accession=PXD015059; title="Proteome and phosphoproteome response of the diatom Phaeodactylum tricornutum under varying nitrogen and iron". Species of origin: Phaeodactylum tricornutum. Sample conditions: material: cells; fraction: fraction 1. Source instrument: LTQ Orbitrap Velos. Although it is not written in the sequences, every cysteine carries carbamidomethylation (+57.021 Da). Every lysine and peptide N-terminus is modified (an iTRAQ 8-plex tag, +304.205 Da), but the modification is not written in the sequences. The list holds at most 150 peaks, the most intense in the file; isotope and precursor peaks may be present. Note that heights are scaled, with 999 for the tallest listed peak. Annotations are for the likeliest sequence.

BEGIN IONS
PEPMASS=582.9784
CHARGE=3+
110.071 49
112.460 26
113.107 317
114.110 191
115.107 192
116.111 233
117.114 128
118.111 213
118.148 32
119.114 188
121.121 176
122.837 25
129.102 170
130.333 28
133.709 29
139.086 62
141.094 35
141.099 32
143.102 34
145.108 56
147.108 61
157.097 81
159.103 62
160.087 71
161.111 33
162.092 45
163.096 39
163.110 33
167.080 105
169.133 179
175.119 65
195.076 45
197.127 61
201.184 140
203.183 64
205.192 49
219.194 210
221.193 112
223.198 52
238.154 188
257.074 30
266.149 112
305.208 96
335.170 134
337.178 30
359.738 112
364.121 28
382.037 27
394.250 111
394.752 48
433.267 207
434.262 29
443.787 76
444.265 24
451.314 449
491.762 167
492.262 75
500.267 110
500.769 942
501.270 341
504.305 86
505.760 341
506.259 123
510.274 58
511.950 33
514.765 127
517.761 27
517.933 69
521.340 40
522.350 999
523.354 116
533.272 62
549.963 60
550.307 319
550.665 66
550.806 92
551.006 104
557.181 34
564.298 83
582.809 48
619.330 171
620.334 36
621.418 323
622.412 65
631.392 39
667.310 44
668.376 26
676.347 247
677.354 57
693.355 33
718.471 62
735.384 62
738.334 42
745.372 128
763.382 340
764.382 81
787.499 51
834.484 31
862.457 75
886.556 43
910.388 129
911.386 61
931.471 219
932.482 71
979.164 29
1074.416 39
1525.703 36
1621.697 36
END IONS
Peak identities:
- 451.314: y1 +K
- 522.350: y2 +A
- 621.418: y3 +V
- 718.471: y4 +P
- 359.738: y4++
- 433.267: b1 +Q
- 504.305: b2 +A
- 619.330: b3 +D
- 676.347: b4 +G
- 763.382: b5 +S
- 862.457: b6 +V
- 394.250: y5-H3PO4++
- 886.556: y6-H3PO4
- 443.787: y6-H3PO4++
- 745.372: b5-H2O
- 931.471: b7-H3PO4
- 735.384: a5
- 169.133: int(PV-CO)
- 197.127: int(PV)
- 364.121: int(VS[Phospho]P)
- 305.208: cleaved tag
- 113.107: reporter ion
- 114.110: reporter ion
- 115.107: reporter ion
- 116.111: reporter ion
- 117.114: reporter ion
- 118.111: reporter ion
- 119.114: reporter ion
- 121.121: reporter ion
- 394.752: y5-H3PO4++ isotope
- 434.262: b1 isotope
- 523.354: y2 isotope
- 620.334: b3 isotope
- 622.412: y3 isotope
- 677.354: b4 isotope
- 764.382: b5 isotope
- 932.482: b7-H3PO4 isotope
First choice: QADGSVS[Phospho]PVAK (99%)
Mods: phosphorylation on S7
Calculated monoisotopic mass: 1745.9174 Da
Precursor mass error: -2.3 ppm
Backbone bonds with an ion: 10 of 10
Measured neutral mass: 1745.913 Da